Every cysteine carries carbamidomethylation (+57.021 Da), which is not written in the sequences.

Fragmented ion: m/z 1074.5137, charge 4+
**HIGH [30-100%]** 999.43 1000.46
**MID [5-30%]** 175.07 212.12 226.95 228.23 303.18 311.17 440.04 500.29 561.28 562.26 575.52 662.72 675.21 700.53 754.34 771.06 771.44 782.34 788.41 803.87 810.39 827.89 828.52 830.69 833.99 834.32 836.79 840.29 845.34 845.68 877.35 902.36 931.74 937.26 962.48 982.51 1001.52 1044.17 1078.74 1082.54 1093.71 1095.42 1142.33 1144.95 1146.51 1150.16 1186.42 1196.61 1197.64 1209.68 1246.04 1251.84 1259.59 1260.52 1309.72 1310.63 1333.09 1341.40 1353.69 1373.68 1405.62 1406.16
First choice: KLNESQAPKADNNFNKEQQNAFYEILNM[Oxidation]PNLNEEQR
Confidence: near certain
Chemical formula: C183H284N54O64S | Theoretical neutral mass: 4294.0349 Da | Precursor error: -2.1 ppm | Intensity explained: 44% | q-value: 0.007 | Protein match: Immunoglobulin G-binding protein A (spa, P38507) | Protein's organism: Staphylococcus aureus | Neutral mass: 4294.026 Da | Order taken from the database: K1-A7, P8-N13, F14-N20, A21-F22, Y23-E24
Annotation:
* 175.07 = y1
* 303.18 = y2
* 561.28 = y4
* 675.21 = y5
* 788.41 = y6
* 902.36 = y7
* 999.43 = y8
* 500.29 = y8²⁺
* 1146.51 = y9
* 1260.52 = y10
* 1373.68 = y11
* 962.48 = y23³⁺
* 771.44 = b7
* 1150.16 = b20²⁺
* 1259.59 = b22²⁺
* 1405.62 = b24²⁺
* 937.26 = b24³⁺
* 754.34 = b7-NH3
* 1000.46 = y8 13C

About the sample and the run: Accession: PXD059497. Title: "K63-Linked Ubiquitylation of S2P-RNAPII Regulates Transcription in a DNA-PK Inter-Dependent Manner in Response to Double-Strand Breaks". This one is from Homo sapiens. The study examines which proteins interact with serine-2-phosphorylated RNA polymerase II (Polr2a) after DNA double-strand breaks. U2OS cells were left untreated or treated with neocarzinostatin for 30 minutes or 2 hours. Lysates were immunoprecipitated with an anti-S2P-RNAPII antibody or control IgG and analysed by label-free quantitation. Experimental condition: strain: U2OS; material: cell lysate immunoprecipitate; treatment: neocarzinostatin; time: 2 h; antibody: S2P-RNAPII; extract: immunoprecipitation, on-bead digestion. Proteins were cut into peptides with trypsin. Fragment spectra were generated by HCD and measured on Orbitrap Fusion Lumos. Fragment masses are of low resolution, good to about 0.5 m/z.